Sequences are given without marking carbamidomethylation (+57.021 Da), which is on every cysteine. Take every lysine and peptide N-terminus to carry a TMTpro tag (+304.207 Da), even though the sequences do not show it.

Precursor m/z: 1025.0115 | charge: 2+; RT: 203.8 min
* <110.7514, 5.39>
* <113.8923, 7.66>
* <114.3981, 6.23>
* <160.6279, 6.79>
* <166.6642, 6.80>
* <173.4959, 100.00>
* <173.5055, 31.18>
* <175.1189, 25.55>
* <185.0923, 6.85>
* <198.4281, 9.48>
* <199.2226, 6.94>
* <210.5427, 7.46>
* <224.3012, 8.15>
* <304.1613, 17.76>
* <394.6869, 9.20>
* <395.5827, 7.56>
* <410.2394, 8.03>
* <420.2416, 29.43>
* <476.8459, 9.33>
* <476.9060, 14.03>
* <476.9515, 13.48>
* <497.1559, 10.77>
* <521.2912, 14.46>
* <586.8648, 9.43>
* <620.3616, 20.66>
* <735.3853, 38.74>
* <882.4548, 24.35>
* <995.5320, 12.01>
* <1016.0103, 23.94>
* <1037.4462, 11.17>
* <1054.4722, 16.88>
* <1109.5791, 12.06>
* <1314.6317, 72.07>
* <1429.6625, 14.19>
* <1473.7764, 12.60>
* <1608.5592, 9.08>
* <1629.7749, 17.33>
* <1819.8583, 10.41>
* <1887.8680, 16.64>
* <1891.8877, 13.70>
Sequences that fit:
#1 DTVDFLNYTATAEER: 0.99
Calculated monoisotopic mass: 2048.0023 Da; Mass error: +3.0 ppm; Matched intensity: 50%; Bond coverage: 9 of 14; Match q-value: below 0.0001; Organism: Mus musculus; Neutral mass: 2048.008 Da; Stretches of unproven order: Y8-E13
Peak annotations: 175.1189 y1 | 304.1613 y2 | 420.2416 b1 | 521.2912 b2 | 620.3616 b3 | 735.3853 b4 | 882.4548 b5 | 995.5320 b6 | 1016.0103 prec-H2O²⁺ | 1037.4462 y9-NH3 | 1054.4722 y9 | 1109.5791 b7 | 1314.6317 y11 | 1429.6625 y12 | 1629.7749 y14

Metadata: Sample from Mus musculus. Proteolytic enzyme: trypsin. The instrument in this experiment was Orbitrap Fusion; ions were fragmented by HCD.